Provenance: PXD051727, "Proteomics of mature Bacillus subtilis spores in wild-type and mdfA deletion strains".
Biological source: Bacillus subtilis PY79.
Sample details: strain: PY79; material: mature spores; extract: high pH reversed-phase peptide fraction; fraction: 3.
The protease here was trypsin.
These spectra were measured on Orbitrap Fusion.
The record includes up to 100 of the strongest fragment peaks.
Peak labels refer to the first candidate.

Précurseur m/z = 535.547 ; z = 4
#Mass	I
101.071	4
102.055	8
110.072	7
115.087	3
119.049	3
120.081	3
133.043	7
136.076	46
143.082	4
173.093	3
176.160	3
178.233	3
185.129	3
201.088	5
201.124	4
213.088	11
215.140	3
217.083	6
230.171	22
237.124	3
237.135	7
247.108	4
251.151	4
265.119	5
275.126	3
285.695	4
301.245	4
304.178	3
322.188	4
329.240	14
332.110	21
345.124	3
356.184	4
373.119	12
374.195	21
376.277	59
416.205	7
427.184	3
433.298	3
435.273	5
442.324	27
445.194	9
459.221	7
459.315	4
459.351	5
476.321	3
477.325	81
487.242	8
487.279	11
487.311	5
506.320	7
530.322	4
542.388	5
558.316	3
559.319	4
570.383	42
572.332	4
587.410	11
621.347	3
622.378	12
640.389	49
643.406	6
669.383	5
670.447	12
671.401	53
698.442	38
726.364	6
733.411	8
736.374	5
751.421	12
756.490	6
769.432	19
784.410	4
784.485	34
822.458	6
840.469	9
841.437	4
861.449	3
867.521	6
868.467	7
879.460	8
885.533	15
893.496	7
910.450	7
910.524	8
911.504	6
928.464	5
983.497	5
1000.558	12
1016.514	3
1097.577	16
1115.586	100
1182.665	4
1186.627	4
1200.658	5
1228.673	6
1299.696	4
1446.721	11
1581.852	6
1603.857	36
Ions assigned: 102.055 is immonium E, 110.072 is immonium H, 115.087 is AA-CO internal, 136.076 is immonium Y, 143.082 is AA internal, 173.093 is AE-CO internal, 185.129 is IA internal, 201.088 is AE internal, 215.140 is LT internal, 217.083 is TD internal, 230.171 is intact tag, 237.124 is YT-CO internal, 237.135 is b2, 247.108 is YT-H2O internal, 251.151 is HI internal, 265.119 is YT internal, 275.126 is HH internal, 322.188 is HIA internal, 332.110 is TDD internal, 356.184 is b3-H2O, 374.195 is b3, 376.277 is y1, 435.273 is HIAL internal, 445.194 is LTDD internal, 459.315 is y2-H2O, 477.325 is y2, 487.279 is b4, 530.322 is a5, 558.316 is b5, 622.378 is y3-H2O, 640.389 is y3, 643.406 is a6, 671.401 is b6, 751.421 is y4-H2O, 756.490 is a7, 769.432 is y4, 784.485 is b7, 822.458 is y5-H2O, 840.469 is y5, 867.521 is b8-H2O, 885.533 is b8, 893.496 is y6-H2O, 911.504 is y6, 1000.558 is b9, 1097.577 is b10-H2O, 1115.586 is b10, 1228.673 is b11, 1581.852 is y12
Proposed sequence: VHHIALLTDDIAAEYTK(tmt), probability 0.99
PTMs: a TMT 6/10/11-plex tag on K17 | Molecular formula: C94[13C]4H156N23[15N]O29 | Calculated monoisotopic mass: 2138.1575 Da | Matched intensity: 64% | Protein's organism: Bacillus subtilis | Order taken from the database: V1-H2